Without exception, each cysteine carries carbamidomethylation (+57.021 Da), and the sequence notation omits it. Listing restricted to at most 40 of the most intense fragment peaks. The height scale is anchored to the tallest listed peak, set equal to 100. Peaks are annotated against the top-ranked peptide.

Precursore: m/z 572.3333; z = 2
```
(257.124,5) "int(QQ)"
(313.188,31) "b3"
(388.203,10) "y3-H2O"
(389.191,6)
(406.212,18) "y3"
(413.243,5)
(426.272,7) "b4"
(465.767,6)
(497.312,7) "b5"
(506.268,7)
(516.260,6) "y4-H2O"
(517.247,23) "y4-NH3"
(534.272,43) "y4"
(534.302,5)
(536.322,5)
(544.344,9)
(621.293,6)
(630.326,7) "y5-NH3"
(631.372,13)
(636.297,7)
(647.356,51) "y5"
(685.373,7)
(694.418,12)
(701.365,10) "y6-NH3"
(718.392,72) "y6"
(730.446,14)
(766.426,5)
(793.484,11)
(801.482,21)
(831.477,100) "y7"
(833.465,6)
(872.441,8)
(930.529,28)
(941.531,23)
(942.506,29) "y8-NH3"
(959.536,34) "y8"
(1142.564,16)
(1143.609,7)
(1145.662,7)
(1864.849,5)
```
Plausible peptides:
  ALQIAIQQMK: near certain, 99%
Formula: C50H90N14O14S
Monoisotopic mass: 1142.6482 Da
Source protein: Uncharacterized protein (EDS130_LOCUS9672, A0A813ZHC7)

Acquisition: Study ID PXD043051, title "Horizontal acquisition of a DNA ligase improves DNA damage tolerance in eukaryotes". The sample originates from Adineta vaga. Recorded for this sample: material: whole animal soluble protein extract. Proteins were digested with trypsin. Instrument: timsTOF Pro.